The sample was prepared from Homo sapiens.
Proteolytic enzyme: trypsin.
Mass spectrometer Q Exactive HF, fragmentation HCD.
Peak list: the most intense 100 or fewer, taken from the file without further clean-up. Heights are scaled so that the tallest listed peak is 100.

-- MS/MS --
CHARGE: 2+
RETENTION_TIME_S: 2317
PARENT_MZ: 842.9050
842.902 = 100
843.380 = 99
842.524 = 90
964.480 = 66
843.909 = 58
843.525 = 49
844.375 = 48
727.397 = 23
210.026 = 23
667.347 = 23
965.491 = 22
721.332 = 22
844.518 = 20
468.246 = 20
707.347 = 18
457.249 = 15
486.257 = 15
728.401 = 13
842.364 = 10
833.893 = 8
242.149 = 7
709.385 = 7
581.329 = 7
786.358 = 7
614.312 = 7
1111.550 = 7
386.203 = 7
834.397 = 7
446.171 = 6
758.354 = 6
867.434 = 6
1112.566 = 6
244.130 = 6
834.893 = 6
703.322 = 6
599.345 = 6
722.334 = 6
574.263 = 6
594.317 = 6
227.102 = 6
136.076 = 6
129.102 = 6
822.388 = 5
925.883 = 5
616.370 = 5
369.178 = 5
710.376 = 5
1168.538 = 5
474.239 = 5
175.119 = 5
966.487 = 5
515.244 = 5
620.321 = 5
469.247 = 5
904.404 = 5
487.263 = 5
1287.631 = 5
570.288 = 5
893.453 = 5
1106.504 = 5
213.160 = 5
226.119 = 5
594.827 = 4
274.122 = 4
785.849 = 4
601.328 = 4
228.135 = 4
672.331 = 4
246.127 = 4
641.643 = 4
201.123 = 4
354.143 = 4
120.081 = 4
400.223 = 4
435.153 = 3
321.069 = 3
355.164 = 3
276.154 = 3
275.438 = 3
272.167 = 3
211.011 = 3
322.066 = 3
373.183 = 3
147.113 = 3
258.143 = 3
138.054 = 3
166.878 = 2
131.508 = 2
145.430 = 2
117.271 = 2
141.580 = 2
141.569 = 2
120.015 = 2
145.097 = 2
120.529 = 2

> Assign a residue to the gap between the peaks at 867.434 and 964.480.
The observed gap, 97.046, agrees with the residue mass of proline (P), 97.053.

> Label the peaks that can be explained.
175.12 y1, 272.17 y2, 601.33 y5, 867.43 y7, 964.48 y8, 1111.55 y9, 620.32 y10 2+, 786.36 y13 2+, 446.17 b4, 574.26 b5, 721.33 b6, 474.24 y8-NH3 2+, 703.32 b6-H2O, 833.89 precursor-H2O 2+, 842.90 precursor 2+, 120.08 Imm-F, 722.33 b6 13C, 834.40 precursor-H2O 2+ 13C, 834.89 precursor-H2O 2+ 13C2, 965.49 y8 13C, 966.49 y8 13C2

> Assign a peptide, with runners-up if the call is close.
LGC[+57.0215]DKFPHESELPR (90%)

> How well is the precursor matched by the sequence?
Compared with the calculated m/z (842.9092), the error amounts to -5.0 ppm.